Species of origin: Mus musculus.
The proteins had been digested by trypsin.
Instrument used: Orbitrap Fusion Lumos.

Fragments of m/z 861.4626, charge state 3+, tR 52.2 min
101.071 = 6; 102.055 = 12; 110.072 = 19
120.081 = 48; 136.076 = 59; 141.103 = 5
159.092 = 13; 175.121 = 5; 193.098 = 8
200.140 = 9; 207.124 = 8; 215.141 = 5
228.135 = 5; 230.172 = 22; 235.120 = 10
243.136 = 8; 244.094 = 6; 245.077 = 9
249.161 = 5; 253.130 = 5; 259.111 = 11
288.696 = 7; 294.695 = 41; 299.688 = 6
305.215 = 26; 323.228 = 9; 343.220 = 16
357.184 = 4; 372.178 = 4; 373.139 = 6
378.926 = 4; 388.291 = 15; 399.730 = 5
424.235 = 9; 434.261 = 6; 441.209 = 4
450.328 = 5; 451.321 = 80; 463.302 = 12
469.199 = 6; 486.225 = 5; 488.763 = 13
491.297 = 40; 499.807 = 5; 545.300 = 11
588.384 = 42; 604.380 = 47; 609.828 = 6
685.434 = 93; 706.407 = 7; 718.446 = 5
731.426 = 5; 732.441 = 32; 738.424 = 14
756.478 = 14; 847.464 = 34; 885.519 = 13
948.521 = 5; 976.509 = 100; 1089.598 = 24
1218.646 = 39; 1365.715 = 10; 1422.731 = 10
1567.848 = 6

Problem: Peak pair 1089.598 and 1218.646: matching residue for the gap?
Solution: The residue matching the gap of 129.048 is glutamate (E), residue mass 129.043.

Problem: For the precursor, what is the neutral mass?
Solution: 2581.366 Da, from (m/z − 1.00728) × 3.

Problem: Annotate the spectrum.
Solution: 451.321 -> y1 | 588.384 -> y2 | 294.695 -> y2 2+ | 847.464 -> y4 | 424.235 -> y4 2+ | 976.509 -> y5 | 488.763 -> y5 2+ | 1089.598 -> y6 | 545.300 -> y6 2+ | 1218.646 -> y7 | 609.828 -> y7 2+ | 372.178 -> internal ELE | 102.055 -> imm. E | 110.072 -> imm. H | 305.215 -> cleaved tag

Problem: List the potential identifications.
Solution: {"(tmtpro)-HDK(tmtpro)MEDELEVC(cam)HK(tmtpro)": "98%"}

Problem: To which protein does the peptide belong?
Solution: Zinc finger protein 804B (Zfp804b, A0A0G2JGH6), residues 1120 to 1132.

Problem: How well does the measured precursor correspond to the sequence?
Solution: The expected m/z is 861.4556, making the error +8.1 ppm.

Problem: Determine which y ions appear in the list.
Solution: y1, y2, y4, y5, y6 and y7.